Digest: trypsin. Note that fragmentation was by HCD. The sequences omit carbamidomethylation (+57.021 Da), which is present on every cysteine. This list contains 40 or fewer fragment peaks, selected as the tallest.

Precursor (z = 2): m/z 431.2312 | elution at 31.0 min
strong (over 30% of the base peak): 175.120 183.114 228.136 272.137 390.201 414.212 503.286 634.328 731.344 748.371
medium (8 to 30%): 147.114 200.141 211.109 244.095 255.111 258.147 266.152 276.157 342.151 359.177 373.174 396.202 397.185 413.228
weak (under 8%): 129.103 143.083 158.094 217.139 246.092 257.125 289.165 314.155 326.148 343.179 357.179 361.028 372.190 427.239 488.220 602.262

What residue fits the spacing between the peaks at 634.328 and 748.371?
A difference of 114.043 is observed; it matches asparagine (N), residue mass 114.043.

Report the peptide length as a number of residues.
A total of 7 residues.

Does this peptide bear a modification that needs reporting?
No modifications to list.

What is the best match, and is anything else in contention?
1. LNMLNEK (confidence 99%)

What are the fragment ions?
634.328 y5
748.371 y6
390.201 y3
228.136 b2
731.344 y6-17
503.286 y4
211.109 b2-17
373.174 y3-17
359.177 b3
276.157 y2
342.151 b3-17
258.147 y2-18
200.141 a2
147.114 y1
244.095 internal NE
129.103 y1-18
246.092 internal NM
357.179 internal LNE
488.220 internal MLNE
372.190 y3-18